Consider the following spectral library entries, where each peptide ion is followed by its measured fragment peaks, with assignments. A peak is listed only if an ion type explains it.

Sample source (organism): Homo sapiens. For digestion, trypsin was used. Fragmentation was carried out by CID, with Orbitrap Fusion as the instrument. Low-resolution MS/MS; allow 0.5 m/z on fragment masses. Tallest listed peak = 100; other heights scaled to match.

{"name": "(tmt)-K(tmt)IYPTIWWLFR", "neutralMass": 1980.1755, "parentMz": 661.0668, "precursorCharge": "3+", "productMz": [350.77,432.36,531.47,588.02,655.12,680.84,773.95,807.37,1118.48], "int": [42,100,34,42,27,39,36,34,38], "ion": ["b2(2+)","b3(2+)","b5(2+)","b6(2+)","prec-18(3+)","b7(2+)","b8(2+)","y5","y8"]}
Match probability: 99%

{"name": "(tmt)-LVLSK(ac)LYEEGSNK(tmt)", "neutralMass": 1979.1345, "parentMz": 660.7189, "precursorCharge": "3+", "productMz": [376.22,463.44,473.31,490.44,544.91,555.35,609.70,634.22,702.73,746.16,763.26,812.52,925.65,926.65,1088.62], "int": [63,61,71,52,55,33,82,100,81,87,31,55,84,26,41], "ion": ["y1","b6(2+)","y2-17","y2","b7(2+)","b3","b8(2+)","y4","b10(2+)","b11(2+)","y5","b5","b6","b6 isotope","b7"]}
Match probability: 99%

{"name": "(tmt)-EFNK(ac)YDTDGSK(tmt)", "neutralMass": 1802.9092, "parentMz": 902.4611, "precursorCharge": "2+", "productMz": [376.22,520.31,521.36,635.21,736.41,737.46,790.38,1014.45,1068.40,1284.61], "int": [23,100,34,15,76,29,18,27,47,45], "ion": ["y1","y3","y3 isotope","y4","y5","y5 isotope","b4","y7","b6","b8"]}
Match probability: 99%

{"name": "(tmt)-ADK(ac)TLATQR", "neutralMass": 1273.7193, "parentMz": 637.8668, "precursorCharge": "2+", "productMz": [301.22,416.23,475.23,586.33,588.34,628.94,687.34,689.35,800.33,859.58,871.54,972.55,974.49,1100.71], "int": [11,73,12,21,14,100,19,11,36,99,46,15,21,15], "ion": ["b1","b2","y4","b3","y5","prec-18(2+)","b4","y6","b5","y7","b6","b7","y8","b8"]}
Match probability: 99%